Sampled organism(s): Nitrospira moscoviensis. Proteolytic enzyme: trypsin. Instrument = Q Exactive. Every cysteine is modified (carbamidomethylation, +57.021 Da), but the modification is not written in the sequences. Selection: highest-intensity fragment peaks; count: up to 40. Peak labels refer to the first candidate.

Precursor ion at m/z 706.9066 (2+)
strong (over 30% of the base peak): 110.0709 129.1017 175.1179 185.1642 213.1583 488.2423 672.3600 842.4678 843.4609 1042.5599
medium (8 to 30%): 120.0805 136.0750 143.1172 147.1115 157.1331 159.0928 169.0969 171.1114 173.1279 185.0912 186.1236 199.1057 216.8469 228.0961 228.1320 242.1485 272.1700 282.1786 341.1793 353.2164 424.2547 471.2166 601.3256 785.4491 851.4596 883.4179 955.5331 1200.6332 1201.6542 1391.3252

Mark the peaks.
y1 +R (175.1179) | y4 +PTD (488.2423) | y5 +I (601.3256) | y6 +A (672.3600) | y7 +L (785.4491) | y8 +G (842.4678) | b2 +LV (213.1583) | y4-NH3 (471.2166) | b3-H2O (282.1786) | b4-H2O (353.2164) | a2 (185.1642) | int IG-CO (143.1172) | int IG (171.1114) | int PT (199.1057) | int GLA (242.1485)

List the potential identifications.
LVSASIGLAIPTDR
Confidence: very high

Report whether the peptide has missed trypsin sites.
None were missed.

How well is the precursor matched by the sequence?
The computed m/z is 706.9090; the error is therefore -3.4 ppm.